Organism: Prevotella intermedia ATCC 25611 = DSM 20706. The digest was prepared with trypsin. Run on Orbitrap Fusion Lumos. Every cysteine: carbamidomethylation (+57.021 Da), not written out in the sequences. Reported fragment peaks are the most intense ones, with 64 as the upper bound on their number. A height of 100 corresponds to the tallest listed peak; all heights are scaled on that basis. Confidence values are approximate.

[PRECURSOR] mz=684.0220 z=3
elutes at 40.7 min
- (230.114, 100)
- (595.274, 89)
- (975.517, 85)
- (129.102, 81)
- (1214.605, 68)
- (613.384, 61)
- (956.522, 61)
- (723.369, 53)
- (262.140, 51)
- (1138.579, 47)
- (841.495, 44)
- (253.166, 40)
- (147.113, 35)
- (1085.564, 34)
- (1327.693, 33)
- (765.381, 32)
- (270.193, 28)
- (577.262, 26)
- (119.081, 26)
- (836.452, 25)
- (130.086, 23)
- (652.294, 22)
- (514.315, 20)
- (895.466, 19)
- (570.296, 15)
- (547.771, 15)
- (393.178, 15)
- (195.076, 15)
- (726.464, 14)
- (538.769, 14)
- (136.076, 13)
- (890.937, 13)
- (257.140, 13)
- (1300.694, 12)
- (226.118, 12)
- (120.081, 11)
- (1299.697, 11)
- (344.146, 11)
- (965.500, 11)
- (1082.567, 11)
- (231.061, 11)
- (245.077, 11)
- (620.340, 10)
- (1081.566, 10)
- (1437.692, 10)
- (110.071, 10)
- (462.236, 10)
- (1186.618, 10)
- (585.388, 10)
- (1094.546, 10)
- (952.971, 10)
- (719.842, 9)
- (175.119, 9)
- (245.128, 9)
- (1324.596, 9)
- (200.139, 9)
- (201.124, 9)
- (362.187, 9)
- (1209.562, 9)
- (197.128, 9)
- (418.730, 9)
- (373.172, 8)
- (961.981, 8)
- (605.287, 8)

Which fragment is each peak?
y5+ (595.274), y1-H2O+ (129.102), b10+ (1214.605), b5+ (613.384), b8+ (956.522), y6+ (723.369), y2+ (262.140), b7+ (841.495), b2-NH3+ (253.166), y1+ (147.113), b9+ (1085.564), b11+ (1327.693), b2+ (270.193), y5-H2O+ (577.262), y7+ (836.452), y1-NH3+ (130.086), b4+ (514.315), y9++ (547.771), b6+ (726.464), y9-H2O++ (538.769), y15++ (890.937), a11+ isotope (1300.694), Imm-F (120.081), a11+ (1299.697), int LDD (344.146), y8+ (965.500), int DD (231.061), int DE (245.077), int KGFE (462.236), a10+ (1186.618), a5+ (585.388), y9+ (1094.546), b3-H2O++ (175.119), int PF (245.128), y11+ (1324.596), y6++ (362.187), y10+ (1209.562), y7++ (418.730), y3-H2O+ (373.172), y10++ (605.287)

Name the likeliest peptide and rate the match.
IRPFVLDDEEIKGFEDK - high

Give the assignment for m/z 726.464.
The annotation at m/z 726.464 is b6+, which stands for the first 6 residues (IRPFVL), charge 1+.